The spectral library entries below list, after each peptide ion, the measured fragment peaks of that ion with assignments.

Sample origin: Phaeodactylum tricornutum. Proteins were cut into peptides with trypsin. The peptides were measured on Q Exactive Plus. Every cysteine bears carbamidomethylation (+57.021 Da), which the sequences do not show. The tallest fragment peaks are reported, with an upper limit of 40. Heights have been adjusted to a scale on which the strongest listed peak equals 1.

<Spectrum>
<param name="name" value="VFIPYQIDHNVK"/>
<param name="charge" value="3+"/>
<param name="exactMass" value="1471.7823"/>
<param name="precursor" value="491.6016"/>
<mzs>110.071 120.081 129.102 130.086 136.075 147.112 159.091 175.118 193.096 219.148 233.128 233.163 237.122 247.143 252.109 261.122 292.128 356.199 360.225 389.180 434.699 497.282 508.759 517.270 557.286 559.317 588.308 612.307 616.340 718.385 725.391 735.375 739.386 763.407 835.441 836.425 853.450 868.387 1016.512 1113.562</mzs>
<intensities>0.07 1.00 0.11 0.07 0.24 0.10 0.06 0.09 0.08 0.61 0.39 0.12 0.08 0.34 0.05 0.14 0.05 0.06 0.06 0.14 0.08 0.17 0.06 0.06 0.19 0.04 0.11 0.10 0.09 0.07 0.15 0.07 0.05 0.05 0.05 0.09 0.11 0.05 0.13 0.07</intensities>
<label>"H immonium" "F immonium" "y1-H2O" "y1-NH3" "Y immonium" "y1" "" "" "" "a2" "internal PY-CO" "" "" "b2" "internal HN" "internal PY" "internal YQ" "" "b3" "internal PYQ" "" "y4" "y8 2+" "" "b9 2+" "" "" "y5" "" "" "y6" "" "" "" "y7-H2O" "y7-NH3" "y7" "" "y8" "b9"</label>
</Spectrum>
Confidence: near certain

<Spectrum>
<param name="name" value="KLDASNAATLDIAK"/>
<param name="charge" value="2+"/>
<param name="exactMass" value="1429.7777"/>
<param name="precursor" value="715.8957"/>
<mzs>101.071 101.108 102.055 110.072 120.081 129.102 130.086 136.075 143.117 147.112 175.119 197.164 200.139 201.123 204.133 215.138 218.150 224.175 229.118 232.140 242.185 315.165 330.165 331.233 357.214 446.259 559.345 660.394 697.328 700.360 731.430 771.401 802.465 872.454 916.500 1003.547 1074.573 1100.555 1189.604 1302.683</mzs>
<intensities>0.09 0.06 0.09 0.12 0.11 1.00 0.15 0.15 0.06 0.30 0.13 0.09 0.07 0.10 0.06 0.05 0.29 0.07 0.05 0.07 0.07 0.05 0.07 0.15 0.08 0.11 0.07 0.07 0.06 0.06 0.10 0.08 0.05 0.06 0.05 0.10 0.09 0.23 0.17 0.11</intensities>
<label>"" "a1" "" "" "" "y1-H2O" "y1-NH3" "" "" "y1" "" "" "y2-H2O" "y2-NH3" "" "internal TL" "y2" "b2-H2O" "internal LD" "" "b2" "" "internal TLD" "y3" "b3" "y4" "y5" "y6" "" "b7" "y7" "b8" "y8" "b9" "y9" "y10" "y11" "b11" "y12" "y13"</label>
</Spectrum>
Confidence: near certain

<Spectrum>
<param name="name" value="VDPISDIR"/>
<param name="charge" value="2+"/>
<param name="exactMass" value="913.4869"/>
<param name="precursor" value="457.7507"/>
<mzs>70.066 72.081 74.061 84.045 84.081 86.097 101.071 102.055 110.071 120.081 129.102 130.086 136.075 143.118 147.112 157.133 158.092 159.091 169.097 170.060 171.112 173.128 175.119 183.149 187.107 187.143 201.123 211.144 215.102 255.149 272.176 288.202 350.702 413.202 490.261 603.345 615.356 700.398 728.439 743.352</mzs>
<intensities>0.90 0.81 0.07 0.11 0.16 1.00 0.07 0.07 0.20 0.22 0.23 0.07 0.20 0.44 0.10 0.06 0.05 0.13 0.11 0.09 0.13 0.06 0.32 0.46 0.18 0.06 0.11 0.13 0.12 0.06 0.07 0.70 0.16 0.09 0.33 0.19 0.15 0.23 0.06 0.06</intensities>
<label>"P immonium" "V immonium" "" "" "" "L/I immonium" "" "" "" "" "" "" "" "" "" "" "y1-NH3" "" "" "" "" "internal IS-CO" "y1" "internal PI-CO" "a2" "" "internal IS" "internal PI" "b2" "" "" "y2" "y6 2+" "internal DPIS" "y4" "y5" "" "y6" "" ""</label>
</Spectrum>
Confidence: near certain